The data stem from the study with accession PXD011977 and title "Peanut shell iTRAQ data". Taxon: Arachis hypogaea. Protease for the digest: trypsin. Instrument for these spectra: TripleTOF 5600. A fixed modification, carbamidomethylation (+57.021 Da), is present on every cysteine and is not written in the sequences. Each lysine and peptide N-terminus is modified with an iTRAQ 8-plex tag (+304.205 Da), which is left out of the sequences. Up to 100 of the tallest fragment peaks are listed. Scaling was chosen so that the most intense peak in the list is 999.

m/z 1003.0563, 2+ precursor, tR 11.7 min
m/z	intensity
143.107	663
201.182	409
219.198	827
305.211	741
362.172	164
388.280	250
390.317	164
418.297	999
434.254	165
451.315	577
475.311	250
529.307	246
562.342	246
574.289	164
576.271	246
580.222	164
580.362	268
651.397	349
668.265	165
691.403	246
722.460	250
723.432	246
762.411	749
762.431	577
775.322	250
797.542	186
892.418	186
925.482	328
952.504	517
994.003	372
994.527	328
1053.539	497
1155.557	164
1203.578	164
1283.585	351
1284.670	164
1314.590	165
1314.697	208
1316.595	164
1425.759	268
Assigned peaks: b1 (418.297); intact tag (305.211); y1 (451.315); b5 (762.431); b7 (1053.539); y3 (651.397); b6 (925.482); precursor-NH3 2+ (994.527); y2 (580.362); b2 (475.311); b3 (562.342); b4 (691.403); y9 (1314.697)
Best hit: IGSEAYQTEAAEK 99%
Mods: only the fixed ones | Calculated mass: 2004.0625 Da | Error: +17.7 ppm | Protein: Alpha/beta hydrolase fold-3 domain-containing protein (Ahy_B08g092461, A0A444Y437) | Position in protein: 214-226 | Species: Arachis hypogaea | Order not fixed by the main ion series: T8-A10